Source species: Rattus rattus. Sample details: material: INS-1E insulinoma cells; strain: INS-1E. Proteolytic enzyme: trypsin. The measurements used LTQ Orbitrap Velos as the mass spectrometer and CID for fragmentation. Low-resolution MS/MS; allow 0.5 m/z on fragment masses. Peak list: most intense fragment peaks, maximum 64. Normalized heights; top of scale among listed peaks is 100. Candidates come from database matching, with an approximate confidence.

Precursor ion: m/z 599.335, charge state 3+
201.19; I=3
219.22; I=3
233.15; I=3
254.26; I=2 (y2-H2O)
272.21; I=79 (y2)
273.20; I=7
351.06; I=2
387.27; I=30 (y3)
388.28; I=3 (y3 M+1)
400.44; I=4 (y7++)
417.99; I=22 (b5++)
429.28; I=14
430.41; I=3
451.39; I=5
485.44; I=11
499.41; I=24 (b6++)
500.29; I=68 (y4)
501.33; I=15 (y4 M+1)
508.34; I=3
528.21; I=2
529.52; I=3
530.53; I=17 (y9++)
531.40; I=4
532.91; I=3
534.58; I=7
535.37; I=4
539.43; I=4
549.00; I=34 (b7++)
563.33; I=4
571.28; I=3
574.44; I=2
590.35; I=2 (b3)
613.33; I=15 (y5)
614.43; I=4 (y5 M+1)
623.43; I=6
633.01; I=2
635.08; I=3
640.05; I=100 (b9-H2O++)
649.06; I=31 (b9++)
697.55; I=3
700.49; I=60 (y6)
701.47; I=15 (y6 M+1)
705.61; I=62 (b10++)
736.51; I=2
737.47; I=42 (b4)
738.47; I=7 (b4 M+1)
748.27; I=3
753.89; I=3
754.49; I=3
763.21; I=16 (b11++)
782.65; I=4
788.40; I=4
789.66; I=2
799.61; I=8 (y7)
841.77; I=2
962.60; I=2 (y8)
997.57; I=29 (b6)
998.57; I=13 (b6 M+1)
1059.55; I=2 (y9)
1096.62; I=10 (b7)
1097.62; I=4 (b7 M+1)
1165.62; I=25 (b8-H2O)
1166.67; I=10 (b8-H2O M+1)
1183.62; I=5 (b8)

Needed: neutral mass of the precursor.
The expression (m/z − 1.00728) × 3 evaluates to 1794.983 Da.

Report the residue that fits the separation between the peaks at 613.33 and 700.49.
A gap of 87.16 fits serine (S), residue mass 87.03.

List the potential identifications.
[+304.2054]-LGDFPYVSILDPR, probability 99%

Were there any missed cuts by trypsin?
No, none.

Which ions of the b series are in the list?
b3, b4, b5, b6, b7, b8, b9, b10 and b11.

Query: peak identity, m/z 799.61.
The signal at m/z 799.61 corresponds to y7, namely the last 7 residues (VSILDPR), charge 1+.

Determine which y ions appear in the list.
y2, y3, y4, y5, y6, y7, y8 and y9.